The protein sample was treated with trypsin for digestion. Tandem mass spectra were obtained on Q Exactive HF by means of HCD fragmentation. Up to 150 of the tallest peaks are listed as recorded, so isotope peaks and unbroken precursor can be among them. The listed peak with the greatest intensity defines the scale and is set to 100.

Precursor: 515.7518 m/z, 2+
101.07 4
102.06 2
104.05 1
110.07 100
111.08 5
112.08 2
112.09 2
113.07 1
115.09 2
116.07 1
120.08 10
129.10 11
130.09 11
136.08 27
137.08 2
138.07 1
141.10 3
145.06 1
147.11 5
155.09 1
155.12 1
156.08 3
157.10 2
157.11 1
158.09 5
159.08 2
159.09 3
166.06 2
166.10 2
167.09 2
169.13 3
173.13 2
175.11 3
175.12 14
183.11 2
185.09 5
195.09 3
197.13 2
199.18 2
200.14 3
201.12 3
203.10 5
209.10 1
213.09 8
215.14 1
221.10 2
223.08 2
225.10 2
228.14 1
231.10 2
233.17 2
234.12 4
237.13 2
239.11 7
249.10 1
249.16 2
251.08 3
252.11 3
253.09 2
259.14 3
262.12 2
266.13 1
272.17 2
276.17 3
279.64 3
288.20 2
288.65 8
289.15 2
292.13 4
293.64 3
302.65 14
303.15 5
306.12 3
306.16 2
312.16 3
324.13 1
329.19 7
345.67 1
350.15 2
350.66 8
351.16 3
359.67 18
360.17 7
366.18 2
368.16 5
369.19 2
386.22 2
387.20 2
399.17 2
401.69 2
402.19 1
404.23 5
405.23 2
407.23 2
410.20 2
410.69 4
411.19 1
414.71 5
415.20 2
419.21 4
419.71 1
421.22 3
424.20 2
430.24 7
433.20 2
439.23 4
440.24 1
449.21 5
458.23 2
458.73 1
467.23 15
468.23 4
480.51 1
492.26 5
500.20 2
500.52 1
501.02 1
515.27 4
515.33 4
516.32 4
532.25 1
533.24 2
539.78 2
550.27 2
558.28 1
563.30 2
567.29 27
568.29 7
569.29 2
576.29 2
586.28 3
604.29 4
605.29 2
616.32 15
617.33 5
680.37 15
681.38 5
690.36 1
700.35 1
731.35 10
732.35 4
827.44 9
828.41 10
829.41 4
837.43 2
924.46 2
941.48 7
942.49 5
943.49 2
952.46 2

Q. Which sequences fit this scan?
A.
* TTPDWTPGR 99%

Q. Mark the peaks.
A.
imm(R-NH3) 112.09
y1-H2O 157.11
y1-NH3 158.09
imm(W) 159.09
a2 175.11
y1 175.12
b2-H2O 185.09
b2 203.10
y3-NH3 312.16
y3 329.19
y6^2 366.18
y7^2 414.71
y7^2+i 415.20
y4 430.24
y5 616.32
y5+i 617.33
y6 731.35
y6+i 732.35
y7 828.41
y7+i 829.41

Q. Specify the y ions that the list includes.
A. y1, y3, y4, y5, y6 and y7.

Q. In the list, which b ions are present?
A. b2.

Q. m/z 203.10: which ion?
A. Peak m/z 203.10 -> b2: the first 2 residues (TT), charge 1+.